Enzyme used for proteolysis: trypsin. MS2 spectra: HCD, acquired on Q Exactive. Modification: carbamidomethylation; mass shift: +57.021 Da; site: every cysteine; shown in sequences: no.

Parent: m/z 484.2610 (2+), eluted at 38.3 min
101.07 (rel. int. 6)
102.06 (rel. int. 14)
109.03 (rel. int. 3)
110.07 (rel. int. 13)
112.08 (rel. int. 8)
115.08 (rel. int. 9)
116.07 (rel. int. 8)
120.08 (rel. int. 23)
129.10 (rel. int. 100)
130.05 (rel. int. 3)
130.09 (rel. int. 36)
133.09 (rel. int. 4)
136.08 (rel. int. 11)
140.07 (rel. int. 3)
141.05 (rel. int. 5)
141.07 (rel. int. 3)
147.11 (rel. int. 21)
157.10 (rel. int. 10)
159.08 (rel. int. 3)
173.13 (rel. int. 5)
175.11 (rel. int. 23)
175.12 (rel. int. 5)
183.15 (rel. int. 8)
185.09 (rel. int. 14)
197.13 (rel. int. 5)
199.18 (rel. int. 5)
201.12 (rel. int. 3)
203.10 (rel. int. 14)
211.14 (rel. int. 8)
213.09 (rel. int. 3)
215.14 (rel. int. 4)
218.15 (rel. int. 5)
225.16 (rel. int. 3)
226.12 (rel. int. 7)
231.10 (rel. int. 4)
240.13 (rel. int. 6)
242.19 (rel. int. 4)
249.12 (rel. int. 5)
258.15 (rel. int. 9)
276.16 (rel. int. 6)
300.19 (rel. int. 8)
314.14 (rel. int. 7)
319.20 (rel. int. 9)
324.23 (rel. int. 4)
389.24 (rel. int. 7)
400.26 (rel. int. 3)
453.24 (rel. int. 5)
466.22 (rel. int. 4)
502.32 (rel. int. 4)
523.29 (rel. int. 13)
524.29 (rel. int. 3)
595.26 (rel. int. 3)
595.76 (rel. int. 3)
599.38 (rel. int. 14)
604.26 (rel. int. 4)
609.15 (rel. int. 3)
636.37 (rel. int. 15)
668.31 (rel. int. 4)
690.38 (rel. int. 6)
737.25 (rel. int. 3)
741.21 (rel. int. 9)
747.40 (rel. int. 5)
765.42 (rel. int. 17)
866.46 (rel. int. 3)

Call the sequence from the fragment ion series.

The uncharged mass of the precursor at m/z 484.2610 (2+) is 966.507 Da.

y series read C-terminus first; origin at water plus a proton (19.018):
y1 147.11: +128.09 = K
y2 218.15: +71.04 = A
y3 319.20: +101.05 = T
y5 523.29: +204.09 = tentatively F + G, order unknown
y6 636.37: +113.08 = L/I
y7 765.42: +129.05 = E
y8 866.46: +101.04 = T
End of the y ladder to MH+: 101.05 = T

Combined: TTEL[204.09]TAK. These steps give only the mass of each gap. Mass does not tell L from I, so L stands for either.

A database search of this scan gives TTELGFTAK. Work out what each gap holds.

The gap of 204.09 is GF, calculated 204.090.
Total: 966.502 Da calculated, 966.507 Da from the precursor.

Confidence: 0.99
Ions assigned: 102.06 (Imm-E), 120.08 (Imm-F), 129.10 (y1-H2O), 130.09 (y1-NH3), 147.11 (y1), 175.11 (a2), 185.09 (b2-H2O), 201.12 (y2-NH3), 203.10 (b2), 218.15 (y2), 314.14 (b3-H2O), 319.20 (y3), 523.29 (y5), 636.37 (y6), 747.40 (y7-H2O), 765.42 (y7), 866.46 (y8)